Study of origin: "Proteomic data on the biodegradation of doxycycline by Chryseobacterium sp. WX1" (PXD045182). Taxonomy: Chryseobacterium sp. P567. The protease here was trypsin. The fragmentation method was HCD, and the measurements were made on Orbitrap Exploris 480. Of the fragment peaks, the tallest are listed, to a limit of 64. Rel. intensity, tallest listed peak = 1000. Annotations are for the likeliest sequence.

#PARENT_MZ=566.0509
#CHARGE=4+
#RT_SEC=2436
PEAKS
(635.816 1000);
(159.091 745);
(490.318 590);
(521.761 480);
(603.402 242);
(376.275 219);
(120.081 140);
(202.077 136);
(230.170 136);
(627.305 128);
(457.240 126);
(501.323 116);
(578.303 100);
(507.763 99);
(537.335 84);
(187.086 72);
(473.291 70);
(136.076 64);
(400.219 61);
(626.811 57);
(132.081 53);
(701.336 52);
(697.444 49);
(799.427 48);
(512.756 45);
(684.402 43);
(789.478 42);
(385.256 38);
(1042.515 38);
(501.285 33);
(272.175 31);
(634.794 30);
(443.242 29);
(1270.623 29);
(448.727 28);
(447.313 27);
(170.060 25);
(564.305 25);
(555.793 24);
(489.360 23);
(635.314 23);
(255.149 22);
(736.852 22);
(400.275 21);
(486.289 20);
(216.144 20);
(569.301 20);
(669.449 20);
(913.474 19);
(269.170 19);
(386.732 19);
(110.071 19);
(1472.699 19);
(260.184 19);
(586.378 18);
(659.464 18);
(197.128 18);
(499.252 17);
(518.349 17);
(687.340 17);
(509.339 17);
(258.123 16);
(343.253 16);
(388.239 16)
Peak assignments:
376.275: y1 +K[TMT6plex]
490.318: y2 +N
603.402: y3 +L
789.478: y4 +W
343.253: b1 +[TMT6plex]-I
400.275: b2 +G
537.335: b3 +H
269.170: b3++
684.402: b4 +F
799.427: b5 +D
400.219: b5++
913.474: b6 +N
457.240: b6++
1042.515: b7 +E
521.761: b7++
578.303: b8++ +I
1270.623: b9 +D
635.816: b9++
701.336: b10++ +M
1472.699: b11 +A
736.852: b11++
473.291: y2-NH3
586.378: y3-NH3
386.732: y4-NH3++
448.727: b6-NH3++
512.756: b7-H2O++
569.301: b8-H2O++
626.811: b9-H2O++
627.305: b9-NH3++
509.339: a3
258.123: internal AW
110.071: imm H
120.081: imm F
159.091: imm W
230.170: intact tag
Proposed peptides:
  [TMT6plex]-IGHFDNEIDMAWLNK[TMT6plex]	firm, 99%
Modifications: a TMT 6/10/11-plex tag on the N-terminus and a TMT 6/10/11-plex tag on K15; Theoretical neutral mass: 2260.1716 Da; Share of listed intensity explained: 81%; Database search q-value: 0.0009; Source protein: Adenosylhomocysteinase (ahcY, A0A411DIU6); Location: 304-318; Neutral mass: 2260.174 Da; Peptide ends: one end was not made by the enzyme